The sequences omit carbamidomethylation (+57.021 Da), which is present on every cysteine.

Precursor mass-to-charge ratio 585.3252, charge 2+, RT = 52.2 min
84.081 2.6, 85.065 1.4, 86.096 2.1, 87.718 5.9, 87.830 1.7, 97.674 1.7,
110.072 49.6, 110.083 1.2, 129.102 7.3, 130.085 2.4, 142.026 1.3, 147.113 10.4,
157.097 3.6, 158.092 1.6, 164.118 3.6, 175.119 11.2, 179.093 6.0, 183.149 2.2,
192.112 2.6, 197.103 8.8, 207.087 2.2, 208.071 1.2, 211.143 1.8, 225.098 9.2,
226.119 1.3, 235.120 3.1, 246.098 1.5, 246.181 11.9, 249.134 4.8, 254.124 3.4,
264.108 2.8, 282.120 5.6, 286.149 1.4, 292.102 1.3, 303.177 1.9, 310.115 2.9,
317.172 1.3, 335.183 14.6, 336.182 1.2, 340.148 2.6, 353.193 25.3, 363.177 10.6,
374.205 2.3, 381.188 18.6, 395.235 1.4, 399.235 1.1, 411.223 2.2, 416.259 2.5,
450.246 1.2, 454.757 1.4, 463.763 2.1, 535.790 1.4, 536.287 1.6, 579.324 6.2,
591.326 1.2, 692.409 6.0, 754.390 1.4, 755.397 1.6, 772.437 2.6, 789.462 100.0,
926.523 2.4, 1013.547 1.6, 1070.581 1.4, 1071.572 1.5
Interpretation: VGSHPLYLQR (99%)
PTMs: none; Elemental formula: C53H84N16O14; Calculated monoisotopic mass: 1168.6353 Da; Matched intensity: 76%; Bonds covered: 9 of 9; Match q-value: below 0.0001; Source protein: Uncharacterized protein (LtaPh_3028900, A0A640KMF6); Taxon: Leishmania tarentolae; Precursor neutral mass: 1168.636 Da
What each peak is: 86.096 (imm(L/I)) | 110.072 (imm(H)) | 129.102 (a2) | 157.097 (b2) | 158.092 (y1-17) | 175.119 (y1) | 183.149 (internal PL-28) | 197.103 (internal SH-28) | 207.087 (internal SH-18) | 211.143 (internal PL) | 225.098 (internal SH) | 226.119 (b3-18) | 235.120 (internal HP) | 264.108 (internal GSH-18) | 282.120 (internal GSH) | 286.149 (y2-17) | 303.177 (y2) | 353.193 (a4) | 363.177 (b4-18) | 374.205 (internal PLY) | 381.188 (b4) | 395.235 (y6^2) | 399.235 (y3-17) | 416.259 (y3) | 463.763 (y7^2) | 535.790 (y9^2) | 536.287 (y9^2 M+1) | 579.324 (y4) | 591.326 (b6) | 692.409 (y5) | 754.390 (b7) | 772.437 (y6-17) | 789.462 (y6) | 926.523 (y7) | 1013.547 (y8) | 1070.581 (y9)

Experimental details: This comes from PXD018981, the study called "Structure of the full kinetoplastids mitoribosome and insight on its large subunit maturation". Species listed for the study: Leishmania tarentolae and Trypanosoma cruzi cruzi. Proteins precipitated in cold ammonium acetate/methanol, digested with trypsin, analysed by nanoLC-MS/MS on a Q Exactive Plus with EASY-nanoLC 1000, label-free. Proteins were cut into peptides with trypsin. Peptide fragmentation: HCD.